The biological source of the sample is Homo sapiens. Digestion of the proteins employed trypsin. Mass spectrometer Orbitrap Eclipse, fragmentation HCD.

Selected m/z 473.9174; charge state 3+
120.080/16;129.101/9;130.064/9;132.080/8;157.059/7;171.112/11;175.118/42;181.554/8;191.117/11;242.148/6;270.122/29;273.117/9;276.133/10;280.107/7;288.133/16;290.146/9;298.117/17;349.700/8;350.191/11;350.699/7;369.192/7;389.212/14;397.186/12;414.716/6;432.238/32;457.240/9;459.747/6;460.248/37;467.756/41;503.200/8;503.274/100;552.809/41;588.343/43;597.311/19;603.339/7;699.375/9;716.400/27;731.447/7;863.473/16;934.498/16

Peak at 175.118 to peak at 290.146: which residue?
Here the gap is 115.028, a match for aspartate (D) with its residue mass of 115.027.

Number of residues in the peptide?
The peptide is 12 residues long.

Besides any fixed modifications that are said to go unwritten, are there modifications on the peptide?
None to report.

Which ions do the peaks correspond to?
120.080 immonium F; 171.112 int VA; 175.118 y1; 242.148 int VAA; 273.117 y2-NH3; 276.133 int FQ; 288.133 a2; 290.146 y2; 298.117 b2-H2O; 349.700 y6-H2O++; 350.191 y6-NH3++; 389.212 y3; 397.186 b3-H2O; 432.238 y7++; 460.248 y4; 467.756 y8++; 503.274 y9++; 552.809 y10++; 588.343 y5; 699.375 y6-NH3; 716.400 y6; 863.473 y7; 934.498 y8

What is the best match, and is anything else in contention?
EWVAAFQKAVDR
P(correct): 99%
Other candidates: none

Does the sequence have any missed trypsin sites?
1 skipped, after K8.